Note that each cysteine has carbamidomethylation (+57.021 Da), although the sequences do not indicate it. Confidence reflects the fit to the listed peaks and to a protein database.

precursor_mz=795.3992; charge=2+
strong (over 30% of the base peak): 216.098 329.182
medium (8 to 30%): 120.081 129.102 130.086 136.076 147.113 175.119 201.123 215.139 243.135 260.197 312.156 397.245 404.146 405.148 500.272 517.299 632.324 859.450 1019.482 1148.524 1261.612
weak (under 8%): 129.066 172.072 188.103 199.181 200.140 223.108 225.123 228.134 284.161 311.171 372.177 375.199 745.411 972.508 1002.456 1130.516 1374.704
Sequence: TNLIECNLDQELK
How sure: 99%
Mods: only the fixed ones | Elemental formula: C66H112N18O25S | Calculated monoisotopic mass: 1588.7767 Da | Error: +4.5 ppm | Explained intensity: 75% | Protein match: Microtubule-associated protein 1B (MAP1B, P46821) | Protein positions: 68-80 | Order not fixed by the main ion series: T1-N2, Q10-E11
Explained peaks: y1 147.11, y2 260.20, y4 517.30, y5 632.32, y6 745.41, y7 859.45, y8 1019.48, y9 1148.52, y10 1261.61, y11 1374.70, b2 216.10, b3 329.18, y1-H2O 129.10, y1-NH3 130.09, y4-NH3 500.27, y8-NH3 1002.46, y9-H2O 1130.52, b3-H2O 311.17, b3-NH3 312.16, a2 188.10, int. NL-CO 200.14, int. IE-CO 215.14, int. IE-H2O 225.12, int. NL 228.13, int. IE 243.14

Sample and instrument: Source organism: Homo sapiens. Sample details: clinical group: histologically normal; time: fetal; material: brain; extract: basic reversed-phase peptide fractionation; method: basic reversed-phase fractionation, LTQ Orbitrap Elite; fraction: 01. The experiment used HCD for fragmentation.